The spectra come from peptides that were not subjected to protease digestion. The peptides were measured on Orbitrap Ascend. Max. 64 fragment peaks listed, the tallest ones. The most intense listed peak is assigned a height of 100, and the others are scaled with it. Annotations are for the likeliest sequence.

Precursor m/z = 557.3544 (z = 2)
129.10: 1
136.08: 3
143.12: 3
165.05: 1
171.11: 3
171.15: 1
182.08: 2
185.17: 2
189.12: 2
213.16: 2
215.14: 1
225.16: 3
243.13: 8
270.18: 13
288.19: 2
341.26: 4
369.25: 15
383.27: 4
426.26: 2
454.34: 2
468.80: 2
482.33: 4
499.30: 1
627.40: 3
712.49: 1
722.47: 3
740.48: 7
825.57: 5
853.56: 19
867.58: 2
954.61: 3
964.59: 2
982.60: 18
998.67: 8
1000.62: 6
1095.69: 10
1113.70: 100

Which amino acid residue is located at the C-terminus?
L/I = leucine or isoleucine.

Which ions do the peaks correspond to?
y8 = 998.67, b4 = 499.30, b5 = 627.40, b6 = 740.48, b7 = 853.56, b8 = 982.60, y2-H2O = 243.13, b6-H2O = 722.47, b8-H2O = 964.59, a6 = 712.49, a7 = 825.57, a8 = 954.61, prec = 1113.70

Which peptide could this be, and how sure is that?
DRVKKIIEL (very strong)

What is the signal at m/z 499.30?
The peak at m/z 499.30 belongs to b4, i.e. the first 4 residues (DRVK), charge 1+.

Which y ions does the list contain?
y8.

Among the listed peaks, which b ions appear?
b4, b5, b6, b7 and b8.

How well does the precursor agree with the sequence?
Theory gives m/z 557.3531; the error is then +2.2 ppm.